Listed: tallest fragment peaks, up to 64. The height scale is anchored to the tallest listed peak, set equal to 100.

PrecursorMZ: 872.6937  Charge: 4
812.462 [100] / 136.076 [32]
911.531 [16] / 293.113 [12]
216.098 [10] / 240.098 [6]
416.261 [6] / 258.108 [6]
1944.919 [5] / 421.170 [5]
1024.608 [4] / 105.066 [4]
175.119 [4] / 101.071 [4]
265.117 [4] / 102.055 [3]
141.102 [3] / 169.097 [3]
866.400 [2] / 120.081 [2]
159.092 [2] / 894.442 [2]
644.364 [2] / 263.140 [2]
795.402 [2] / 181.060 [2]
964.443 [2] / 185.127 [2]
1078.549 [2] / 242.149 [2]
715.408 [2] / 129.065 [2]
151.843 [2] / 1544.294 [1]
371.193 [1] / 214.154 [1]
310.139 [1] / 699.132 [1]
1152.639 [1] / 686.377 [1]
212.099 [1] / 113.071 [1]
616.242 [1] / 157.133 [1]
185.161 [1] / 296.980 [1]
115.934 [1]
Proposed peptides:
#1 SQSSNDTFPTAM(ox)HVAAVLAVYEQLVPALDQLR [very likely, 90%]
Molecular formula: C153H243N41O50S
Calculated monoisotopic mass: 3486.7453 Da
Intensity explained: 88%
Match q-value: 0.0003
Protein: Fumarate hydratase class II (fumC, P07343)
Residues: 135-166
Taxon: Bacillus subtilis
Neutral mass: 3486.746 Da
Stretches of unproven order: S1-Q2, S3-A19, V20-Q23, L28-D29, Q30-L31
Identified fragments: y7 at 812.462 | immonium Y at 136.076 | y8 at 911.531 | YE internal at 293.113 | b2 at 216.098 | EQ-H2O internal at 240.098 | y3 at 416.261 | EQ internal at 258.108 | b19 at 1944.919 | YEQ internal at 421.170 | y9 at 1024.608 | y1 at 175.119 | immonium Q at 101.071 | YE-CO internal at 265.117 | immonium E at 102.055 | PA-CO internal at 141.102 | PA internal at 169.097 | immonium F at 120.081 | y5 at 644.364 | VY internal at 263.140 | b19-NH3 2+ at 964.443 | LA internal at 185.127 | QL internal at 242.149 | y6 at 715.408 | EQL internal at 371.193 | QL-CO internal at 214.154 | LA-CO internal at 157.133

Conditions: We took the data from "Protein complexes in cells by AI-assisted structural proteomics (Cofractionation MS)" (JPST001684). The sample analysed here came from Bacillus subtilis subsp. subtilis str. 168. The sample: strain: 168. Peptides were generated by digestion with trypsin. Mass spectrometer used: Q Exactive.